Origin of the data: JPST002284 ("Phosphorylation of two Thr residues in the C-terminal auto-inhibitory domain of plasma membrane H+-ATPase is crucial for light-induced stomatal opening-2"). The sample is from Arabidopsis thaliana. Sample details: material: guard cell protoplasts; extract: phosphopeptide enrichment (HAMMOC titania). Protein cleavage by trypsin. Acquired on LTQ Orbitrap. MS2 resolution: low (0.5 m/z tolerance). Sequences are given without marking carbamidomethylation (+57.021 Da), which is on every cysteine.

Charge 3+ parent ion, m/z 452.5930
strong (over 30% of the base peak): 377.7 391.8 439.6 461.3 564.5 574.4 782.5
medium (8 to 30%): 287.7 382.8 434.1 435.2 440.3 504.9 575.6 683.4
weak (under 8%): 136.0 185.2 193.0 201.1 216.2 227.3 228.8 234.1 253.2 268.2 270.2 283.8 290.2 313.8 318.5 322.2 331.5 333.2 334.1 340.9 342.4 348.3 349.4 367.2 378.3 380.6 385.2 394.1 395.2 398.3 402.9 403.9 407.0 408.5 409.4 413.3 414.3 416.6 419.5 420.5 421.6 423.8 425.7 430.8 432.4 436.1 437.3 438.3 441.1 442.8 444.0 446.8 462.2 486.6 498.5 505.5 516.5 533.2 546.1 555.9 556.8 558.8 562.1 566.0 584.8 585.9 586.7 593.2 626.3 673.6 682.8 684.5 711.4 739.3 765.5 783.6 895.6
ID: DLRPSNVLLNSK
Probability: 0.99
Mods: none
Chemical formula: C58H102N18O19
Error: +0.2 ppm
Backbone bonds with an ion: 5 of 11
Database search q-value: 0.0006
Order taken from the database: D1-L2, R3-N6, N10-K12
Peaks accounted for: 348.3 -> y3, 461.3 -> y4, 574.4 -> y5, 287.7 -> y5^2+, 673.6 -> y6, 564.5 -> y10^2+, 683.4 -> b6, 342.4 -> b6^2+, 782.5 -> b7, 391.8 -> b7^2+, 895.6 -> b8, 504.9 -> b9^2+, 382.8 -> b7-18^2+, 201.1 -> a2, 462.2 -> y4 M+1, 575.6 -> y5 M+1, 684.5 -> b6 M+1, 783.6 -> b7 M+1